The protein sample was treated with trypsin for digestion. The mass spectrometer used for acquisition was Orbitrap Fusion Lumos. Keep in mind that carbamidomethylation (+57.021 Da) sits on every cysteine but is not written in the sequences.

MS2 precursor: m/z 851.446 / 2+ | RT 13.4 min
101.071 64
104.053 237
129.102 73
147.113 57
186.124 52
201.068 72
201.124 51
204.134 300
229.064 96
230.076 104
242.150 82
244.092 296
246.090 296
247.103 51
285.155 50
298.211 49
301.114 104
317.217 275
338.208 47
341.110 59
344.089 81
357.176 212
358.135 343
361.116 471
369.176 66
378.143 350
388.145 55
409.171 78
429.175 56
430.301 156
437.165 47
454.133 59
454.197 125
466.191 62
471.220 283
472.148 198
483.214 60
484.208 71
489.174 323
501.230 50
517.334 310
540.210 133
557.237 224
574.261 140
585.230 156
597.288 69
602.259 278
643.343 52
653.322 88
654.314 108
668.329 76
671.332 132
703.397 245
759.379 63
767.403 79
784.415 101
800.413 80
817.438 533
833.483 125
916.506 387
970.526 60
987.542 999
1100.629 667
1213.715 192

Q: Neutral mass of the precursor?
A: Computed: 1700.877 Da. Method: (m/z − 1.00728) × 2.

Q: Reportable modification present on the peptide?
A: The answer is no.

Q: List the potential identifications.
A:
1. MNDQLIAVNGESLLGK 99%

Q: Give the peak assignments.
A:
y1	147.11
y2	204.13
y3	317.22
y4	430.30
y5	517.33
y7	703.40
y8	817.44
y9	916.51
y10	987.54
y11	1100.63
y12	1213.72
b2	246.09
b3	361.12
b4	489.17
b5	602.26
y1-H2O	129.10
y2-H2O	186.12
y8-NH3	800.41
y10-NH3	970.53
b2-NH3	229.06
b3-NH3	344.09
b4-NH3	472.15
b5-NH3	585.23
a5	574.26
int SL	201.12
int ND	230.08
int QL	242.15
int DQ	244.09
int AVN	285.16
int LIA	298.21
int NGE	301.11
int DQL	357.18
int NDQ	358.14
int NGES	388.15
int NDQL	471.22
imm. Q	101.07
imm. M	104.05